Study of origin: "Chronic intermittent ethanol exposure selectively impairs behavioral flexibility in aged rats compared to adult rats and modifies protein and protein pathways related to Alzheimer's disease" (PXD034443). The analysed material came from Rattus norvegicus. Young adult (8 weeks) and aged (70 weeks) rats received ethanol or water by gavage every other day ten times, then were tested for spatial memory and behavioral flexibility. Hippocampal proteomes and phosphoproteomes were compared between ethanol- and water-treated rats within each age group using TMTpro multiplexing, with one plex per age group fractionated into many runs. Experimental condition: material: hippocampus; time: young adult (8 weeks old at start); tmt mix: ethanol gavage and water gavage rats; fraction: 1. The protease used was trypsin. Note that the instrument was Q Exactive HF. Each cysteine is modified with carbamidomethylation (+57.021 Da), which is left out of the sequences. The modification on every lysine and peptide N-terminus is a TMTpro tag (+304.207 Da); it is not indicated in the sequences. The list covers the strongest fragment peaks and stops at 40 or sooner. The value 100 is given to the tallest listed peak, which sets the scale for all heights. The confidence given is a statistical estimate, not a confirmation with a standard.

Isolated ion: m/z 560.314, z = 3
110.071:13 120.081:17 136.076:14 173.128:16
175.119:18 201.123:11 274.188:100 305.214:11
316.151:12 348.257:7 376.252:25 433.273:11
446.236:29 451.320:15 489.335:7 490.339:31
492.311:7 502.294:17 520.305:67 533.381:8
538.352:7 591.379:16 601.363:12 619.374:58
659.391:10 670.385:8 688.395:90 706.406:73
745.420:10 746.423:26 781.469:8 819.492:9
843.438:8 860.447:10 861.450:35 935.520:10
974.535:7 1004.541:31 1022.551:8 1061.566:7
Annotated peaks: [(274.188, "y2"), (688.395, "b5-H2O"), (706.406, "b5"), (520.305, "b3"), (619.374, "b4"), (446.236, "y4"), (376.252, "b1"), (175.119, "y1"), (502.294, "b3-H2O"), (591.379, "a4"), (173.128, "int SL-CO"), (316.151, "int SLD"), (601.363, "b4-H2O"), (305.214, "intact tag"), (201.123, "int SL"), (433.273, "b2"), (745.420, "y7"), (860.447, "y8"), (819.492, "b6"), (348.257, "a1"), (492.311, "a3")]
Call: AGSVSLDSVLGDVR
Reliability: confident
Modified residues: only the fixed ones | Elemental formula: C65[13C]7H124N18[15N]2O25 | Intensity explained: 69% | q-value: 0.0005 | Protein match: Formin-like 1 (Fmnl1, A0A8I5ZYX6) | Protein positions: 909-922 | Species: Rattus norvegicus